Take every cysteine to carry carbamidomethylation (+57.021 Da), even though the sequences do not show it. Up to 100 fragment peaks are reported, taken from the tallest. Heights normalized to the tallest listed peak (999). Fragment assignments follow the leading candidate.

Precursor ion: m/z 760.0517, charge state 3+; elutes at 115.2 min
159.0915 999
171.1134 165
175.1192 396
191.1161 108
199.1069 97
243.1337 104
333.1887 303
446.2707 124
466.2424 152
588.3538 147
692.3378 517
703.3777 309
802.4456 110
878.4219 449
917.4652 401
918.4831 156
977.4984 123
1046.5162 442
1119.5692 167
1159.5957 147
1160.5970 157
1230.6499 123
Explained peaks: 175.1192 [y1], 333.1887 [y3], 446.2707 [y4], 588.3538 [y6], 703.3777 [y7], 802.4456 [y8], 917.4652 [y9], 1046.5162 [y10], 1159.5957 [y11], 1230.6499 [y12], 466.2424 [b5], 692.3378 [b7], 878.4219 [b8], 977.4984 [b9], 1119.5692 [b11], 171.1134 [internal-GI], 243.1337 [internal-LE], 159.0915 [immonium W], 1160.5970 [y11+i]
Hits:
* HGIASPEWVAALEDVDAALSAR	high, 99%
Mods: none | Theoretical neutral mass: 2277.1390 Da | Precursor mass error: -2.5 ppm | Backbone bonds with an ion: 14 of 21

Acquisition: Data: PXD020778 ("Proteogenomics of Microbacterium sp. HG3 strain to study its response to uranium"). Sampled organism(s): Microbacterium sp. Recorded for this sample: strain: HG3. Digestion enzyme: trypsin. Mass spectrometer used: Q Exactive HF.